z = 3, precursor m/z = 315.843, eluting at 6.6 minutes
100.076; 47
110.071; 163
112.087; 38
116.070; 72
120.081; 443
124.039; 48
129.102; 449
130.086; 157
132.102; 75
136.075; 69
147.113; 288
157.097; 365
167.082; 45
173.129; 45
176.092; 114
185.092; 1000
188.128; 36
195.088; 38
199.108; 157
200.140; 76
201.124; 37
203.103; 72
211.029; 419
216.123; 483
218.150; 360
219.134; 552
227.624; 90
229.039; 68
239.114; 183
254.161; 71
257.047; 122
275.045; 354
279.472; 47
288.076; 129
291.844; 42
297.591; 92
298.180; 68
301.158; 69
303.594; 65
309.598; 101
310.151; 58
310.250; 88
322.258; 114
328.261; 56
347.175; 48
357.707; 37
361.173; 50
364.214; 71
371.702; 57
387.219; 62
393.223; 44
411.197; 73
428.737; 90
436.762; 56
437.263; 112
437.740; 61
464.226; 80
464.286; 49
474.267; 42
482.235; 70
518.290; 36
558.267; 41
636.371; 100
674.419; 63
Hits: {"ATHTAFVAK": 0.99}
Formula: C43H68N12O12 | Calculated mass: 944.5080 Da | Intensity explained: 30% | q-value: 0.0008 | Protein match: Lamina-associated polypeptide 2, isoform alpha (TMPO, P42166) | Organism: Homo sapiens | Measured neutral mass: 944.507 Da
Peak identities: 147.113 is y1 | 218.150 is y2 | 464.286 is y4 | 636.371 is y6 | 387.219 is y7++ | 437.740 is y8++ | 310.151 is b3 | 411.197 is b4 | 482.235 is b5 | 129.102 is y1-H2O | 130.086 is y1-NH3 | 200.140 is y2-H2O | 201.124 is y2-NH3 | 428.737 is y8-H2O++ | 464.226 is b5-H2O | 110.071 is imm(H) | 120.081 is imm(F)

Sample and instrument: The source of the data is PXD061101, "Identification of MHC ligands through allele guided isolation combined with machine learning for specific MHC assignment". Sample origin: Homo sapiens. Peptides analyzed as is, no protease digest. For these measurements the instrument was Q Exactive and fragmentation was done by HCD.